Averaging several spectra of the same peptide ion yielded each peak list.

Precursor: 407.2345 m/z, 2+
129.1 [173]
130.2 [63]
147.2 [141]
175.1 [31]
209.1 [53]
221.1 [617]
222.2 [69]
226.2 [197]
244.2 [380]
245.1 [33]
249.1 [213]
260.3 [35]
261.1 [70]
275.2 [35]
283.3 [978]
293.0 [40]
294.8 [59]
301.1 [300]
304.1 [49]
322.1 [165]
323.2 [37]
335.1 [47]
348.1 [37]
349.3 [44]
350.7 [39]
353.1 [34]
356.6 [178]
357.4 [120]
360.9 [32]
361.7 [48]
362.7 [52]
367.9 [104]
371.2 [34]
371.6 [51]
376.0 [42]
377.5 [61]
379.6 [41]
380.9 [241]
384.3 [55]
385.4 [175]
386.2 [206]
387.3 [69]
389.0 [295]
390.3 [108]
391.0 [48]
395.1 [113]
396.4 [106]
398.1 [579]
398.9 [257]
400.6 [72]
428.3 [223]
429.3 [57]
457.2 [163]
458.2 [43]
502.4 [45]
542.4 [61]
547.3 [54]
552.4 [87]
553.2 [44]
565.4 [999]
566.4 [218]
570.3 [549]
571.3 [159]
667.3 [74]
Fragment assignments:
147.2 → y1 +K
244.2 → y2 +P
428.3 → y4 +AI
565.4 → y5 +H
283.3 → y5++
249.1 → b2 +TF
386.2 → b3 +H
457.2 → b4 +A
570.3 → b5 +I
667.3 → b6 +P
129.1 → y1-H2O
226.2 → y2-H2O
552.4 → b5-H2O
221.1 → a2
398.1 → p-H2O++
387.3 → b3 13C
458.2 → b4 13C
566.4 → y5 13C
571.3 → b5 13C
Rank 1: TFHAIPK
Est. probability: 99%
PTMs: none; Share of listed intensity explained: 62%; Protein: MICOS complex subunit mic10 (mic10, Q9HFF0); Position in protein: 69-75; Organism: Schizosaccharomyces pombe; Order taken from the database: T1-F2

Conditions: The sample was prepared from Schizosaccharomyces pombe. How were the ions fragmented? By CID. Fragment tolerance: 0.5 m/z.